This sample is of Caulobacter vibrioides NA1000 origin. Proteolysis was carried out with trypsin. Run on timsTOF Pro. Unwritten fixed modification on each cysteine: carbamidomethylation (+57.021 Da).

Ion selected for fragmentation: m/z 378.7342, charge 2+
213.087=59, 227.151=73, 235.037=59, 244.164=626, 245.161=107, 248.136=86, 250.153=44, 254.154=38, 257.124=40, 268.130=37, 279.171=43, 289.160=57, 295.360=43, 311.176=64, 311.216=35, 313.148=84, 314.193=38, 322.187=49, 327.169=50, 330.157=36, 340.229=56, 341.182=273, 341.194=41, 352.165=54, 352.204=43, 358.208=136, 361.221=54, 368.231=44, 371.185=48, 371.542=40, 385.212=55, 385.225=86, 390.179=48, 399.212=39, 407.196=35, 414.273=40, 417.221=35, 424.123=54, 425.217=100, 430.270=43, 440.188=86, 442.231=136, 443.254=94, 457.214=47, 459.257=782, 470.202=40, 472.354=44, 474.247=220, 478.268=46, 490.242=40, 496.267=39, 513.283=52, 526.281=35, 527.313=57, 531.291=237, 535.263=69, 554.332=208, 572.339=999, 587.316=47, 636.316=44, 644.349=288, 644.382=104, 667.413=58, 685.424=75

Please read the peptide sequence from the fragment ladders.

A precursor at m/z 378.7342 with charge 2+ means a neutral mass of 755.454 Da.

Reading from the C-terminal end, the y series starts at water plus a proton (19.018):
y2 244.164: +225.146 = possibly K + P
y3 358.208: +114.044 = N
y4 459.257: +101.049 = T
y5 572.339: +113.082 = L/I
y6 685.424: +113.085 = L/I
Subtracting the last y ion from MH+: 71.04 = A

So far the sequence reads ALLTN[225.146], with masses in place of the unread parts. Mass does not tell L from I, so L stands for either.

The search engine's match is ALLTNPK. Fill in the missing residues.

The gap of 225.146 is PK, calculated 225.148.
Calculated mass 755.454 Da; observed 755.454 Da.

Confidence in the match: confident, 99%
Fragment assignments:
572.339	y5
459.257	y4
244.164	y2
341.182	y3-NH3
554.332	y5-H2O
358.208	y3
442.231	y4-NH3
313.148	int TNP
685.424	y6
667.413	y6-H2O